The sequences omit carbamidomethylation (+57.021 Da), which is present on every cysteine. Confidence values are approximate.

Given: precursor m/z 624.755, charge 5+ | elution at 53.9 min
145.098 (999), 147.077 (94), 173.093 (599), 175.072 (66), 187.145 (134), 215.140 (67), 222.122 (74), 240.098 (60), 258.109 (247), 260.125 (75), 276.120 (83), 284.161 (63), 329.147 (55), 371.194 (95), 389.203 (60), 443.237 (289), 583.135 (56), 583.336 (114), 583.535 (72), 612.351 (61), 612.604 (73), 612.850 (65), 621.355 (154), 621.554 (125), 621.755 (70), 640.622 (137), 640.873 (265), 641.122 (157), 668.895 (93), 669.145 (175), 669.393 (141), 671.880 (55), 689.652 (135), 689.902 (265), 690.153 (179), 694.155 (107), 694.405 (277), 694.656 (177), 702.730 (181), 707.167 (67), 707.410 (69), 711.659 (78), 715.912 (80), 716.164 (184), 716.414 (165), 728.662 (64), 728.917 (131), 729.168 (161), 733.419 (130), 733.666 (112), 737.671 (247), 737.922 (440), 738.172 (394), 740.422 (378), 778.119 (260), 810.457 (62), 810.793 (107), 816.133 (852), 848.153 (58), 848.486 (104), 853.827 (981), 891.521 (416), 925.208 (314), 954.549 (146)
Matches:
#1 TASSTLLNILFRFGQKHRLKFAFPNGR (prob. 0.90)
Formula: C144H227N43O35
Explained intensity: 54%
Backbone bonds with an ion: 11 of 26
Source protein: Galactosylceramide sulfotransferase (GAL3ST1, Q99999)
Protein positions: 86-112
Taxon: Homo sapiens
Order not fixed by the main ion series: T1-A2, F11-K16, H17-F23, P24-R27
Fragment annotation: {"y4": 443.237, "y4 2+": 222.122, "y11 2+": 671.880, "y17 3+": 702.730, "y18 3+ +L": 740.422, "y19 3+ +I": 778.119, "y20 3+ +N": 816.133, "y21 3+ +L": 853.827, "y22 3+ +L": 891.521, "y23 3+ +T": 925.208, "b2 +TA": 173.093, "b3 +S": 260.125, "b4-H2O": 329.147, "a2": 145.098, "precursor-NH3 5+": 621.355, "internal-SS-CO": 147.077, "internal-SS": 175.072, "internal-TL-CO": 187.145, "internal-TL": 215.140, "internal-SST-H2O": 258.109, "internal-SST": 276.120, "internal-SSTL": 389.203, "precursor-NH3 5+ isotope": 621.554, "precursor-NH3 5+ 2nd isotope": 621.755}

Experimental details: The sample analysed here came from Homo sapiens. The digest was prepared with trypsin. For these spectra the fragmentation method was HCD.